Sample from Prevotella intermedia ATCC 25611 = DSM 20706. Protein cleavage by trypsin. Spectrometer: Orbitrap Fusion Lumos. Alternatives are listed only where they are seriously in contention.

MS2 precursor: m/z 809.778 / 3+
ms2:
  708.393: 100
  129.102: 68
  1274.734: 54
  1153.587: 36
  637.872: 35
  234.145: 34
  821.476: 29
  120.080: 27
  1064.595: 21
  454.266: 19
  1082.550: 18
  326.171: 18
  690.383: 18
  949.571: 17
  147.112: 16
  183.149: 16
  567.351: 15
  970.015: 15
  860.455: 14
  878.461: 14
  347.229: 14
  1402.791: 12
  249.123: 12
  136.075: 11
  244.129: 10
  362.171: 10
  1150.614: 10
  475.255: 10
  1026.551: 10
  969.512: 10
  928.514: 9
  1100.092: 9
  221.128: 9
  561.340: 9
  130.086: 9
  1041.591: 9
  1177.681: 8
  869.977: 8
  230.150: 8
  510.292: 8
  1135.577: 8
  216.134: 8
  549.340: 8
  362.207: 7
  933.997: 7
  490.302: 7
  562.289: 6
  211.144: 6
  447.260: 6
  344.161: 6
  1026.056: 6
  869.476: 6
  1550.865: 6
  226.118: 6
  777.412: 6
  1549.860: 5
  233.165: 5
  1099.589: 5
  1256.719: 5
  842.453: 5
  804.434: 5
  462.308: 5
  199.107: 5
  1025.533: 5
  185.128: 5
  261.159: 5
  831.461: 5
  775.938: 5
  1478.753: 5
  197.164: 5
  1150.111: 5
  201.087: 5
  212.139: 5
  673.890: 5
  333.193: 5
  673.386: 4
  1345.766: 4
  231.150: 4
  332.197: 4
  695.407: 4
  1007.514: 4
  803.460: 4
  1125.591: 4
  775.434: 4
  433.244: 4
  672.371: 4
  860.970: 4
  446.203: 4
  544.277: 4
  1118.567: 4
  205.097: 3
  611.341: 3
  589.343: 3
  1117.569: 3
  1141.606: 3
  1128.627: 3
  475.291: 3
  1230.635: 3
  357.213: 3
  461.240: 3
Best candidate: KTFLAESTFGAPLDKLPTYLSK (confidence 0.99)
Modified residues: none
Chemical formula: C114H179N25O33
Bond coverage: 21 of 21
Source protein: Biopolymer transporter ExbD (CTM46_04295, A0A2D3LJF0)
Location: 106-127
Taxon: Prevotella intermedia
Measured neutral mass: 2426.312 Da
Stretches of unproven order: none
Assignments: {"147.112": "y1", "234.145": "y2", "347.229": "y3", "510.292": "y4", "611.341": "y5", "708.393": "y6", "821.476": "y7", "949.571": "y8", "475.291": "y8++", "1064.595": "y9", "1177.681": "y10", "589.343": "y10++", "1274.734": "y11", "637.872": "y11++", "1345.766": "y12", "673.386": "y12++", "1402.791": "y13", "1549.860": "y14", "775.434": "y14++", "869.476": "y16++", "933.997": "y17++", "969.512": "y18++", "1026.056": "y19++", "1099.589": "y20++", "1150.111": "y21++", "230.150": "b2", "490.302": "b4", "561.340": "b5", "690.383": "b6", "777.412": "b7", "878.461": "b8", "1025.533": "b9", "1082.550": "b10", "1153.587": "b11", "1478.753": "b14", "129.102": "y1-H2O", "130.086": "y1-NH3", "216.134": "y2-H2O", "803.460": "y7-H2O", "1256.719": "y11-H2O", "1141.606": "y21-NH3++", "212.139": "b2-H2O", "672.371": "b6-H2O", "1007.514": "b9-H2O", "1135.577": "b11-H2O", "462.308": "a4", "1125.591": "a11", "183.149": "int. PL-CO", "185.128": "int. LA", "199.107": "int. PT", "201.087": "int. AE", "205.097": "int. FG", "211.144": "int. PL", "221.128": "int. TF-CO", "226.118": "int. GAP", "233.165": "int. FL-CO", "244.129": "int. DK", "249.123": "int. TF", "261.159": "int. FL", "326.171": "int. PLD", "332.197": "int. FLA", "344.161": "int. PTY-H2O", "357.213": "int. LDK", "362.171": "int. PTY", "362.207": "int. TFL", "433.244": "int. TFLA", "454.266": "int. PLDK", "461.240": "int. FLAE", "475.255": "int. LPTY", "562.289": "int. PTYLS", "567.351": "int. PLDKL", "120.080": "imm. F", "136.075": "imm. Y", "673.890": "y12++ M+1", "775.938": "y14++ M+1", "869.977": "y16++ M+1", "970.015": "y18++ M+1", "1026.551": "y19++ M+1", "1100.092": "y20++ M+1", "1150.614": "y21++ M+1", "1550.865": "y14 M+1"}